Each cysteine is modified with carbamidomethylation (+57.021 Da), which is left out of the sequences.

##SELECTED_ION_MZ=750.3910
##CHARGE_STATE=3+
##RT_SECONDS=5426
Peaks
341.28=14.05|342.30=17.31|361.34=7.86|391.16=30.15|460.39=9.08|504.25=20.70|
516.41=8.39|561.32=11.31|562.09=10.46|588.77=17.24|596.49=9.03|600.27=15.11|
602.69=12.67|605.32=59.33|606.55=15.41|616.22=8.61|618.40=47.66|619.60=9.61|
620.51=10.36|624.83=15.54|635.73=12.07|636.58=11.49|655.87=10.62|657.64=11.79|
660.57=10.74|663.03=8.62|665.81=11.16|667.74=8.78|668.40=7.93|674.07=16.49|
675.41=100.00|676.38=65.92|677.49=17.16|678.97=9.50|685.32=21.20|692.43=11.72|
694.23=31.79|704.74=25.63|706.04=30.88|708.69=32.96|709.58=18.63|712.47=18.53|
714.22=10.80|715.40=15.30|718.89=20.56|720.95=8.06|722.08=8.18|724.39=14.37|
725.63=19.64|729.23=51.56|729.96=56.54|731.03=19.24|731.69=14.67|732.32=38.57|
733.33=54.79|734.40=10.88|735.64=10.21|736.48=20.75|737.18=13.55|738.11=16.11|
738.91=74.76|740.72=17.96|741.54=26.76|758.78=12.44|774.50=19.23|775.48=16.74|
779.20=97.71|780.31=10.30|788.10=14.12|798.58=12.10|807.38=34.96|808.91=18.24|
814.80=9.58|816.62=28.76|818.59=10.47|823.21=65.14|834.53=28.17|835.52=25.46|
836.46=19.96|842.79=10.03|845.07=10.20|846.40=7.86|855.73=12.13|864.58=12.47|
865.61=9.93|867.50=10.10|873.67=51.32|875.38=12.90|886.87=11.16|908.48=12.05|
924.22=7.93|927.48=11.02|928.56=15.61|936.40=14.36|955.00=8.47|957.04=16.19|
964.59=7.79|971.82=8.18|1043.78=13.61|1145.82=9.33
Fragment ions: 361.34 = y3+ | 460.39 = y4+ | 561.32 = y5+ | 618.40 = y6+ | 675.41 = y7+ | 774.50 = y8+ | 708.69 = y15++ | 823.21 = y17++ | 873.67 = y18++ | 391.16 = b3+ | 504.25 = b4+ | 605.32 = b5+ | 733.33 = b6+ | 788.10 = b15++ | 816.62 = b16++ | 845.07 = b17++ | 807.38 = b16-H2O++ | 619.60 = y6+ 13C | 734.40 = b6+ 13C
What it could be: {"[+43.0058]-AFELTQTPSSVEAAVGGTVTIK": "high, 90%"}
Modified residues: carbamylation on the N-terminus
Chemical formula: C98H161N25O35
Theoretical neutral mass: 2248.1587 Da
Share of listed intensity explained: 30%
Backbone bonds with an ion: 11 of 21
Neutral mass: 2248.151 Da
Order not fixed by the main ion series: A1-E3, P8-A14, T20-K22

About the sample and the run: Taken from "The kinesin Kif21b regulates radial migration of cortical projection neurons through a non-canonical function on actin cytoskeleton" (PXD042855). Origin (species): Mus musculus. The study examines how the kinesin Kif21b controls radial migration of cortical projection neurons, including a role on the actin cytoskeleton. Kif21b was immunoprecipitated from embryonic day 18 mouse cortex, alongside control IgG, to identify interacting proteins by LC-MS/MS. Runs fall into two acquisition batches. Sample conditions: material: brain cortex; time: embryonic day 18. Protease: trypsin. MS2 spectra: CID, acquired on Orbitrap Exploris 480. Fragment m/z values are accurate only to about 0.5.